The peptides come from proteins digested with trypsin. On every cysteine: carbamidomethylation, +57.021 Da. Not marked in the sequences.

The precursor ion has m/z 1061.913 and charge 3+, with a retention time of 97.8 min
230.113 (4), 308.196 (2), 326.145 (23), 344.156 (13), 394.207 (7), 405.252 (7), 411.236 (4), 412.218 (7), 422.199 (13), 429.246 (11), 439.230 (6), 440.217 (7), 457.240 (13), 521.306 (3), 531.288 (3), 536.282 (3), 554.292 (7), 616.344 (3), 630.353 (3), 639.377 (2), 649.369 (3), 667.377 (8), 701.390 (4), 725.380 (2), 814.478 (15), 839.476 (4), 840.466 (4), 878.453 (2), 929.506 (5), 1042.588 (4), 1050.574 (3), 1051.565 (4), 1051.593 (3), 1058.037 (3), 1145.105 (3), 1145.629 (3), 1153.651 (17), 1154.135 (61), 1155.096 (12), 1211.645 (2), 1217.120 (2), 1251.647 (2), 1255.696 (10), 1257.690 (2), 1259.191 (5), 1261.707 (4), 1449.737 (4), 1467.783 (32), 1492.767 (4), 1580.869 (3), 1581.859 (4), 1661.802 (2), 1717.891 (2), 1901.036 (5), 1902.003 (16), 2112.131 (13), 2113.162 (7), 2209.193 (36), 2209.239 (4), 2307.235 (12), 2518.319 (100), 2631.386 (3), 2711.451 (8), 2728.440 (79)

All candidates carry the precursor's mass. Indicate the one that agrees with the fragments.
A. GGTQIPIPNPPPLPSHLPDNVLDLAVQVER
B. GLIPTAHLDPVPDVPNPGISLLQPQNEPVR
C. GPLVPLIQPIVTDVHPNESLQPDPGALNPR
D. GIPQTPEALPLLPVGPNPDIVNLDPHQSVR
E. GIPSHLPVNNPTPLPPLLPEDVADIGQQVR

Candidate A. The b and y ion matches total 16 for A, 2 for B, 0 for C, 0 for D and 1 for E.

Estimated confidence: 99%
Annotated peaks: 308.196: internal PIP; 326.145: b4-H2O; 344.156: b4; 405.252: internal PPPL; 429.246: a5; 439.230: b5-H2O; 440.217: b5-NH3; 457.240: b5; 531.288: y4; 536.282: b6-H2O; 554.292: b6; 616.344: internal PIPNPP; 630.353: y5; 639.377: a7; 649.369: b7-H2O; 667.377: b7; 701.390: y6; 725.380: y13-H2O(2+); 814.478: y7; 929.506: y8; 1042.588: y9; 1145.105: y21-NH3(2+); 1255.696: y11; 1467.783: y13; 1580.869: y14; 1581.859: y14 isotope; 1902.003: y17; 2112.131: y19; 2209.193: y20